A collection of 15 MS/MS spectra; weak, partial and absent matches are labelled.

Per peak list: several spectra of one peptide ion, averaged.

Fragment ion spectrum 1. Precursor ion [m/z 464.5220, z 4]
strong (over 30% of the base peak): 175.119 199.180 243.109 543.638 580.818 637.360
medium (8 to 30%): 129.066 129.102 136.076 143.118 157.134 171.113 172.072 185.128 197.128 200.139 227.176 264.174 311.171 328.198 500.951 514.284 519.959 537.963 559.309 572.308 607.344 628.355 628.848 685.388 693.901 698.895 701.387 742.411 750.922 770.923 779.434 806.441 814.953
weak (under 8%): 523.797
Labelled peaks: {"y(1) +R": 175.119, "y(4)++ +PVR": 264.174, "y(8)++": 523.797, "y(9)++ +N": 580.818, "y(10)++ +I": 637.360, "y(11)++ +I": 693.901, "y(12)++ +N": 750.922, "y(12)+++": 500.951, "y(13)++ +G": 779.434, "y(13)+++": 519.959, "y(14)++ +A": 814.953, "y(14)+++": 543.638, "b(2) +II": 227.176, "y(9)-NH3++": 572.308, "y(10)-H2O++": 628.355, "y(10)-NH3++": 628.848, "y(11)-NH3++": 685.388, "y(12)-NH3++": 742.411, "y(13)-NH3++": 770.923, "y(14)-NH3++": 806.441, "a(2)": 199.180, "int AG": 129.066, "int IA-CO": 157.134, "int GN": 172.072, "int IA": 185.128, "int PV": 197.128, "int AGN": 243.109}
Peptide: IIAGNIINFSREPVRR - very high
Chemical formula: C82H139N27O22; Cleavages seen: 9 of 15; Species: Escherichia coli

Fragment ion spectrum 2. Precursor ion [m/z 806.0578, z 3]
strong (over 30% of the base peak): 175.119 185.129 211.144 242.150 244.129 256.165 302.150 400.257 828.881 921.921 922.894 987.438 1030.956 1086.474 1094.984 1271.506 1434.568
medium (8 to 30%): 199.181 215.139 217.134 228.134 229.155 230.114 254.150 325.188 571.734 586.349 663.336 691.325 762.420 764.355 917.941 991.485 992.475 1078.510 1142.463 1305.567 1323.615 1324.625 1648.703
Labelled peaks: {"y(4)": 400.257, "b(2) +IA": 185.129, "y(2)-NH3": 229.155, "y(5)-H2O++": 242.150, "y(18)-H2O++": 917.941}
Peptide: IAYDTLVMALGSTSN[Deamidated]DFN[Deamidated]TPGVK - low / KVTWAASLGDRSENADYQYNK - very low
Different peptides fit this precursor.

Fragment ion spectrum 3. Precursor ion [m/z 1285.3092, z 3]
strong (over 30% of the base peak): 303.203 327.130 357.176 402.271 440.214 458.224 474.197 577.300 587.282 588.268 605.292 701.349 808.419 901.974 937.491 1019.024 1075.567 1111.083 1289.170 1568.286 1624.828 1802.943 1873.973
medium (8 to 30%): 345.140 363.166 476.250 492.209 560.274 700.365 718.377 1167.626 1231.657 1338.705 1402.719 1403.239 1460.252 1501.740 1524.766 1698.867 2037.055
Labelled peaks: {"y(3) +VGK": 303.203, "y(4) +V": 402.271, "y(7) +NYE": 808.419, "y(16)": 1802.943, "y(16)++": 901.974, "y(17) +A": 1873.973, "y(17)++": 937.491, "y(18) +Y": 2037.055, "y(18)++": 1019.024, "y(19)++ +L": 1075.567, "y(20)++ +A": 1111.083, "y(21)++ +L": 1167.626, "y(22)++ +Q": 1231.657, "y(23)++ +D": 1289.170, "y(24)++ +V": 1338.705, "y(30)++": 1698.867, "b(3) +IEN": 357.176, "b(4) +T": 458.224, "b(5) +F": 605.292, "b(6) +L": 718.377, "b(4)-H2O": 440.214, "b(5)-H2O": 587.282, "b(5)-NH3": 588.268, "b(6)-H2O": 700.365, "b(6)-NH3": 701.349, "a(5)": 577.300, "int ENT-H2O": 327.130, "int ENT": 345.140, "int NTF": 363.166, "int NTFL": 476.250, "int ENTF": 492.209}
Peptide: IENTFLSEDQ[Deamidated]VDQLALYAPQATVNRIDNYEVVGK - high / IEN[Deamidated]TFLSEDQVDQLALYAPQATVNRIDNYEVVGK - very low
The site of the modification is ambiguous.
Chemical formula: C170H265N43O59; Cleavages seen: 16 of 33; Species: Escherichia coli

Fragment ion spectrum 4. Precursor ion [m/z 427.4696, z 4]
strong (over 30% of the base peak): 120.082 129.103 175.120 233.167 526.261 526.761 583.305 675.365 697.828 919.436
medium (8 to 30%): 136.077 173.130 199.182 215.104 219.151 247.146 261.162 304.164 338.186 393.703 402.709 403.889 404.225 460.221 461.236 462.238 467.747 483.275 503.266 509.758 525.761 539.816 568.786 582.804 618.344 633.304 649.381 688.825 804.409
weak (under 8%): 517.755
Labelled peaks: {"y(1) +R": 175.120, "y(7)++": 467.747, "y(8)++ +A": 503.266, "y(9)++ +M": 568.786, "y(10)++ +E": 633.304, "y(11)++ +E": 697.828, "y(11)-H2O++": 688.825}
Peptide: IAKEEMATEMERLR - high
Chemical formula: C70H123N21O24S2; Cleavages seen: 6 of 13; Species: Escherichia coli

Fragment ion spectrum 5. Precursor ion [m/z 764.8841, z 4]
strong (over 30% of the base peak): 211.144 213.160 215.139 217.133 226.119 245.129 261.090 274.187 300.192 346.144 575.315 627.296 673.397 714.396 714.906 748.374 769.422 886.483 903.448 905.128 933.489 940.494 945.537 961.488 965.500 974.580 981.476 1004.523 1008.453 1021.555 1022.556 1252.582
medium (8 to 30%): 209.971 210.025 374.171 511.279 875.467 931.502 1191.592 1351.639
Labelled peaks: {"y(6)": 673.397, "y(13)++": 714.396, "y(23)+++": 905.128, "b(2) +IT": 215.139, "b(10)-H2O++": 627.296, "y(13)++ iso1": 714.906}
Peptide: ITESEFLWQHN[Deamidated]QDPMAVDKLAEGIRK - low

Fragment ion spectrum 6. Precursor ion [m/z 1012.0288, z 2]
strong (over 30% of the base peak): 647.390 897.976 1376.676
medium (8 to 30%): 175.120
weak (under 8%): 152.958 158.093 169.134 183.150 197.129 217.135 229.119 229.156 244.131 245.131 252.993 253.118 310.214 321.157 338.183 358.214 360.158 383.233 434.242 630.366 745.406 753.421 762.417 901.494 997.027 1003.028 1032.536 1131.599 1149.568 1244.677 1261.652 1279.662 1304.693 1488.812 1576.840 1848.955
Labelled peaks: {"y(1) +R": 175.120, "y(2) +Y": 338.183, "y(5) +PVL": 647.390, "y(6) +D": 762.417, "y(12)++": 753.421, "y(15)++ +MAS": 897.976, "b(2) +ID": 229.119, "b(3) +M": 360.158, "b(11)": 1261.652, "b(12) +D": 1376.676, "b(16)": 1848.955, "y(1)-NH3": 158.093, "y(2)-NH3": 321.157, "y(3)-NH3": 434.242, "y(5)-NH3": 630.366, "y(7)-NH3": 901.494, "y(8)-NH3": 1032.536, "y(9)-NH3": 1131.599, "y(10)-NH3": 1244.677, "y(12)-NH3": 1488.812, "p-H2O++": 1003.028, "int PV-CO": 169.134, "int PV": 197.129, "int PF-CO": 217.135, "int PF": 245.131, "int PVL": 310.214, "int PFI": 358.214}
Peptide: IDMASPFIVMRDPVLYR - high
Chemical formula: C92H147N23O24S2; Cleavages seen: 7 of 16; Species: Escherichia coli

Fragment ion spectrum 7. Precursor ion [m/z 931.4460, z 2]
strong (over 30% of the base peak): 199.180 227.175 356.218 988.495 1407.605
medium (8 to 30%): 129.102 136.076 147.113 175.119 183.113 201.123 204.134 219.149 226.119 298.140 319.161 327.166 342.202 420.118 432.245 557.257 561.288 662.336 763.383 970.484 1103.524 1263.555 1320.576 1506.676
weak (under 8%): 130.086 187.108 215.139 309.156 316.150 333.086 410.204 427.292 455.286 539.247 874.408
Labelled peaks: {"y(1) +K": 147.113, "y(2) +G": 204.134, "y(3) +D": 319.161, "y(4) +L": 432.245, "y(5) +E": 561.288, "y(6) +T": 662.336, "y(7) +T": 763.383, "y(9) +PQ": 988.495, "y(10) +D": 1103.524, "y(11) +C[Carbamidomethyl]": 1263.555, "y(12) +G": 1320.576, "y(13) +S": 1407.605, "y(14) +V": 1506.676, "b(2) +IL": 227.175, "b(3) +E": 356.218, "b(4) +V": 455.286, "y(1)-H2O": 129.102, "y(1)-NH3": 130.086, "y(2)-NH3": 187.108, "y(9)-H2O": 970.484, "a(2)": 199.180, "a(4)": 427.292, "int PQ": 226.119, "int EVS-H2O": 298.140, "int PQT-H2O": 309.156, "int EVS": 316.150, "int PQT": 327.166, "int GC[Carbamidomethyl]D": 333.086, "int LEV": 342.202, "int SGC[Carbamidomethyl]D": 420.118, "int PQTTE": 557.257}
Peptide: ILEVSGC[Carbamidomethyl]DPQTTELDGK - very high
Chemical formula: C77H128N20O31S; Cleavages seen: 14 of 16; Species: Escherichia coli

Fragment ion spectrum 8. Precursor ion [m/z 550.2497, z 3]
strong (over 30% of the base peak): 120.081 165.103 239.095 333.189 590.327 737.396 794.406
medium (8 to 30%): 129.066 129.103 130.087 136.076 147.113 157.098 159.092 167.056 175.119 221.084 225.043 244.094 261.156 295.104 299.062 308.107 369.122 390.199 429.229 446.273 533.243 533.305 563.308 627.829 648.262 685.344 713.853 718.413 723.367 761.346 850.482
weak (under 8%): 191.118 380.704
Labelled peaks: {"y(1) +K": 147.113, "y(3) +GG": 261.156, "y(4) +E": 390.199, "y(7) +GYL": 723.367, "y(8) +A": 794.406, "y(1)-H2O": 129.103, "y(1)-NH3": 130.087, "int EGG": 244.094, "F immonium": 120.081, "Y immonium": 136.076}
Peptide: ITSN[Deamidated]MFC[Carbamidomethyl]AGYLEGGK - high
Chemical formula: C71H109N17O24S2; Cleavages seen: 5 of 14

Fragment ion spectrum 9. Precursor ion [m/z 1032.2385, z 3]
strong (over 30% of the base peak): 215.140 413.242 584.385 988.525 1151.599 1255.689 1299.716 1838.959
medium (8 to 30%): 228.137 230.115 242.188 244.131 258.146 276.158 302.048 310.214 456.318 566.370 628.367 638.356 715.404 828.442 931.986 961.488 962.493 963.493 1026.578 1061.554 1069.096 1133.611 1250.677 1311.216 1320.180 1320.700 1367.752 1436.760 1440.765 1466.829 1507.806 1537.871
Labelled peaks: {"y(2) +EK": 276.158, "y(6)": 628.367, "y(7) +S": 715.404, "y(13)": 1299.716, "y(14) +H": 1436.760, "y(15) +A": 1507.806, "y(25)++": 1320.180, "y(27)++ +LK": 1440.765, "b(2) +IT": 215.140, "b(4) +LK": 456.318, "b(5) +Q": 584.385, "b(10)": 1133.611, "y(2)-H2O": 258.146, "y(25)-H2O++": 1311.216, "b(3)-H2O": 310.214, "b(5)-H2O": 566.370, "p-NH3+++": 1026.578, "int LK": 242.188, "int ATA": 244.131, "int N[Deamidated]ILA": 413.242, "y(25)++ iso1": 1320.700}
Peptide: ITLKQPFSAFIN[Deamidated]ILAHPATAMISPAALEK - high
Chemical formula: C144H232N34O39S; Cleavages seen: 10 of 28; Species: Escherichia coli

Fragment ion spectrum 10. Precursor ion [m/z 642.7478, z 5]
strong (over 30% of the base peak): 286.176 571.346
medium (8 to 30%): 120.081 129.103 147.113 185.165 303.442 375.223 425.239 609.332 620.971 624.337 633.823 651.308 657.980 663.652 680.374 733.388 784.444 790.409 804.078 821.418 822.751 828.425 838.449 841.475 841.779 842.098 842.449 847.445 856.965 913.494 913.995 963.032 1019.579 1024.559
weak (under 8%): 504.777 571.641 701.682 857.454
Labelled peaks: {"y(1) +K": 147.113, "y(3) +VE": 375.223, "y(5) +PV": 571.346, "y(5)++": 286.176, "y(8) +GGV": 784.444, "y(9) +G": 841.475, "b(15)++": 856.965, "b(15)+++": 571.641, "b(16)++ +L": 913.494, "b(16)+++": 609.332, "b(17)++ +V": 963.032, "b(18)++ +I": 1019.579, "b(19)+++ +C[Carbamidomethyl]": 733.388, "b(21)+++ +NG": 790.409, "b(23)+++ +GG": 828.425, "b(24)+++ +G": 847.445, "y(1)-H2O": 129.103, "b(9)-H2O++": 504.777, "a(2)": 185.165, "int PVVE": 425.239, "b(15)++ iso1": 857.454, "b(16)++ iso1": 913.995}
Peptide: IVERDAIQTLIAHDHLVIC[Carbamidomethyl]NGGGGVPVVEK - high
Chemical formula: C140H233N41O43S; Cleavages seen: 12 of 29

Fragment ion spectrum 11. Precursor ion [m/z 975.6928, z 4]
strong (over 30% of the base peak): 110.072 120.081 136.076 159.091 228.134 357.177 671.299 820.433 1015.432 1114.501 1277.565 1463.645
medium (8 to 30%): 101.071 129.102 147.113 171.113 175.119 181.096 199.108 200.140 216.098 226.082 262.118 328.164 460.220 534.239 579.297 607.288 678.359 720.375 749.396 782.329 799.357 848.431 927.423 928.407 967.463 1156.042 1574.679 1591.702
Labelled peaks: {"y(1) +K": 147.113, "y(4) +EEE": 534.239, "y(5) +H": 671.299, "y(6) +Q": 799.357, "y(7) +E": 928.407, "y(8) +S": 1015.432, "y(9) +V": 1114.501, "y(10) +Y": 1277.565, "y(11) +W": 1463.645, "y(12) +Q": 1591.702, "y(18)++": 1156.042, "b(2) +IN": 228.134, "b(3) +E": 357.177, "b(6) +LAH": 678.359, "b(7) +A": 749.396, "b(8) +A": 820.433, "b(9) +M[Oxidation]": 967.463, "y(1)-H2O": 129.102, "y(6)-NH3": 782.329, "y(12)-NH3": 1574.679, "a(2)": 200.140, "int PT-CO": 171.113, "int PT-H2O": 181.096, "int PT": 199.108, "int FN": 262.118, "int PTFN": 460.220, "int PTFNF": 607.288, "int PTFNFL": 720.375, "Q immonium": 101.071, "H immonium": 110.072, "F immonium": 120.081, "Y immonium": 136.076, "W immonium": 159.091}
Peptide: INELAHAAM[Oxidation]TN[Deamidated]QDYPTFNFLQWYVSEQHEEEK - high / INELAHAAM[Oxidation]TNQDYPTFN[Deamidated]FLQWYVSEQHEEEK - very low
The site of the modification is ambiguous.
Chemical formula: C174H247N43O58S; Cleavages seen: 17 of 31; Species: Escherichia coli

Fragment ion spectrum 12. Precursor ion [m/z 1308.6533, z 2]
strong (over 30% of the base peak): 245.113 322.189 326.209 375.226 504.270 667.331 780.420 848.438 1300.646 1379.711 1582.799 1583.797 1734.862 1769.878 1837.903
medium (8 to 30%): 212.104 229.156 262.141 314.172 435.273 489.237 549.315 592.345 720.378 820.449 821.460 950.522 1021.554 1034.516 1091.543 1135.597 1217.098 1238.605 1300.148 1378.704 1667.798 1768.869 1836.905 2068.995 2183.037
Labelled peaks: {"y(2) +DK": 262.141, "y(3) +L": 375.226, "y(4) +E": 504.270, "y(5) +Y": 667.331, "y(6) +L": 780.420, "y(8) +GI": 950.522, "y(9) +A": 1021.554, "y(10) +N": 1135.597, "y(12) +GW": 1378.704, "y(14) +GF": 1582.799, "y(15) +W": 1768.869, "b(3) +IAH": 322.189, "b(4) +L": 435.273, "b(5) +N": 549.315, "b(7) +GN": 720.378, "b(8) +Q": 848.438, "b(9) +W": 1034.516, "b(10) +G": 1091.543, "b(11) +F": 1238.605, "b(17)": 1836.905, "y(2)-NH3": 245.113, "a(8)": 820.449, "p-NH3++": 1300.148, "p-NH3++ iso1": 1300.646, "y(12) iso1": 1379.711, "y(14) iso1": 1583.797, "y(15) iso1": 1769.878, "b(17) iso1": 1837.903}
Peptide: IAHLNGNQWGFGWNAGILYELDK - very high
Chemical formula: C122H174N32O33; Cleavages seen: 16 of 22; Species: Escherichia coli

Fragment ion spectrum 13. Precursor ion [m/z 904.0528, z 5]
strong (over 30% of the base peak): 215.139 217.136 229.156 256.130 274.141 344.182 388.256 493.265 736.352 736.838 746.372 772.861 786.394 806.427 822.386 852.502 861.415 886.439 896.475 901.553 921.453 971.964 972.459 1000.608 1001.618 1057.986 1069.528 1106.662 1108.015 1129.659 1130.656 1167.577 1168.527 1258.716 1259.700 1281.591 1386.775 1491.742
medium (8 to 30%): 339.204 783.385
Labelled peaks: {"y(5)": 493.265, "y(8) +AEI": 806.427, "y(9) +D": 921.453, "y(11) +VF": 1167.577, "y(25)-H2O++": 1281.591, "b(16)-H2O++": 886.439}
Peptide: IALC[Carbamidomethyl]EDAANHIGRVLRM[Oxidation]GPGQALQLFDGSNQVFDAEITSASK - low

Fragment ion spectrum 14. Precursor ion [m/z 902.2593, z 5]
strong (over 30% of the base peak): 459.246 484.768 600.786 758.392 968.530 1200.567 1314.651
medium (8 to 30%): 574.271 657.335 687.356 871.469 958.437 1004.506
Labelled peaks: {"y(3) +HFR": 459.246, "y(4) +D": 574.271, "y(5) +I": 687.356, "y(6) +A": 758.392, "y(7) +L": 871.469, "y(8) +P": 968.530, "y(8)++": 484.768, "b(8)": 958.437, "b(10) +LE": 1200.567, "b(10)++": 600.786}
Peptide: IADRMEQNLELLATAETWDNGKPIRETSAADVPLAIDHFR - high
Chemical formula: C196H312N56O64S; Cleavages seen: 8 of 39; Species: Escherichia coli

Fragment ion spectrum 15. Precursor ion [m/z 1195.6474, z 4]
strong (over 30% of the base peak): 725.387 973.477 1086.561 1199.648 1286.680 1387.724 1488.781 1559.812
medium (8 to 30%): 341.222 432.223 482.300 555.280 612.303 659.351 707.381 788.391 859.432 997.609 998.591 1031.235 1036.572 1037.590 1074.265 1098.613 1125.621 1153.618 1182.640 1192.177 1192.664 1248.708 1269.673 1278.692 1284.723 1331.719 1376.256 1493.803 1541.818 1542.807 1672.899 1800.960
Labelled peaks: {"y(3) +EQR": 432.223, "y(5) +NI": 659.351, "y(6) +E": 788.391, "y(7) +A": 859.432, "y(8) +N": 973.477, "y(9) +I": 1086.561, "y(10) +L": 1199.648, "y(11) +S": 1286.680, "y(12) +T": 1387.724, "y(13) +T": 1488.781, "y(14) +A": 1559.812, "y(15) +I": 1672.899, "y(17) +GA": 1800.960, "b(6)": 555.280, "b(7) +G": 612.303, "b(8) +L": 725.387, "b(32)+++": 1036.572, "b(33)+++ +I": 1074.265, "b(8)-H2O": 707.381, "int LIN": 341.222}
Peptide: IGADPTGLPFNSVIALELHGGKPLSPLVNAGAIATTSLINAENIEQR - high
Chemical formula: C212H348N58O67; Cleavages seen: 16 of 46

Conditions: The sample was sourced from Escherichia coli. Ion dissociation was performed by HCD.